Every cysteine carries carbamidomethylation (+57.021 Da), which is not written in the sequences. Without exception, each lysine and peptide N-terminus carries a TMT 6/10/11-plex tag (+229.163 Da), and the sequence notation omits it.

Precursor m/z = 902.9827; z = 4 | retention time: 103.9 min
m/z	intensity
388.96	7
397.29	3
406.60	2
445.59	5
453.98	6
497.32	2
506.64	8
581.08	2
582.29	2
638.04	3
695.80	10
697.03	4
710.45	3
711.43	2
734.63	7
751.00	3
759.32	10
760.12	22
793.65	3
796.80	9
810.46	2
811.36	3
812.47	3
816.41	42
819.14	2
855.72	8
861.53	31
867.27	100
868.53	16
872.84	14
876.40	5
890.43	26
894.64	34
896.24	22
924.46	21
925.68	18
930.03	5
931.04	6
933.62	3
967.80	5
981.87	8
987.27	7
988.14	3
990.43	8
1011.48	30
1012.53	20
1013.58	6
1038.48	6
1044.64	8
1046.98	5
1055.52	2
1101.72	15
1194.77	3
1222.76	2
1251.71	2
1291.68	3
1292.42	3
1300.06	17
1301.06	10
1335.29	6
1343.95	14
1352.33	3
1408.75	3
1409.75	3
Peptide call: PGPTQTLSPNGENNNDIIQDNGTIIPFRK
Est. probability: 0.99
Chemical formula: C151[13C]8H256N42[15N]2O51; Error: +0.5 ppm; Share of listed intensity explained: 50%; Bonds covered: 14 of 28; Protein match: Microtubule-associated protein RP/EB family member 2 (Mapre2, Q8R001); Neutral mass: 3607.902 Da; Order taken from the database: P1-T4, P9-N10, G11-E12, I18-D20, G22-I25, P26-K29
Ions assigned: y4 2+ (388.96); y8 2+ (581.08); y9 2+ (638.04); y12 2+ (816.41); y13 2+ (872.84); y14 2+ (930.03); y15 2+ (987.27); y19 3+ (796.80); y21 2+ (1300.06); y22 3+ (896.24); b4 (582.29); b5 (710.45); b6 (811.36); b7 (924.46); b8 (1011.48); b10 (1222.76); b12 (1408.75); b14 2+ (819.14); b17 2+ (990.43); y11 2+ or y4-NH3 (759.32); b15-H2O 2+ or y21 3+ (867.27); b5 isotope (711.43); b8 isotope (1012.53); b12 isotope (1409.75)

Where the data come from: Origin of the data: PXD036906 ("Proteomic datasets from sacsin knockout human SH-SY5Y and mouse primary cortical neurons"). Sample organism: Mus musculus. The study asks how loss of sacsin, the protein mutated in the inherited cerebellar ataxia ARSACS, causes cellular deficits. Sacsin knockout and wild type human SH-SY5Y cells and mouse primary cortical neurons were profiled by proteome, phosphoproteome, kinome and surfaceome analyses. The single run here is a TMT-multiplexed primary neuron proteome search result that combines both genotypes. Lysates acetone precipitated, reduced, alkylated, trypsin digested, TMT labelled and mixed, high pH reversed-phase fractionated into 24 concatenated fractions; nanoLC C18 on Orbitrap Fusion Lumos in SPS-MS3 mode. The proteins underwent trypsin digestion. Fragmentation | CID. The fragment scans are low resolution (about ±0.5 m/z).